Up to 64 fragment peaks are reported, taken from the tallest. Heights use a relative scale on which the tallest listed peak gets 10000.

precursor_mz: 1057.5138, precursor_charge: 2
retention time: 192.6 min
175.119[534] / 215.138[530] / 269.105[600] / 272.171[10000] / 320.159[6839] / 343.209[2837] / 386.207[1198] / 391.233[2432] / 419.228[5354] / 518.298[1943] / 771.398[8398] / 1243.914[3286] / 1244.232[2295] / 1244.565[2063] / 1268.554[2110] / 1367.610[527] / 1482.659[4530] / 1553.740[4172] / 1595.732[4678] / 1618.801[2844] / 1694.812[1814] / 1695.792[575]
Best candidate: VGYVVIDVDAEYSDLAQEK as its M+1 isotope
Estimated confidence: 80%
Alternative assignments: other (prob. 20%)
Peak annotations: b3 at 320.159 | y3-H2O at 386.207 | a4 at 391.233 | b4 at 419.228 | b5 at 518.298 | y11 at 1268.554 | y12 at 1367.610 | y13 at 1482.659 | y14 at 1595.732 | y15 at 1694.812

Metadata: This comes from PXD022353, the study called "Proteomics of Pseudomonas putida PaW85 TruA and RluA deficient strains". The sample was obtained from Pseudomonas putida KT2440. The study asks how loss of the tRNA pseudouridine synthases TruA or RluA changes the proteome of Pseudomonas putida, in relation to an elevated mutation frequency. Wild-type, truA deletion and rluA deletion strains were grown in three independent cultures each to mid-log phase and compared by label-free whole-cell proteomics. Conditions of this sample: strain: PaW85 (KT2440 isogenic); material: whole cells; genotype: rluA deletion; medium: M9 glucose + casamino acids; time: mid-log phase. Protease: trypsin. Spectrometer: LTQ Orbitrap XL.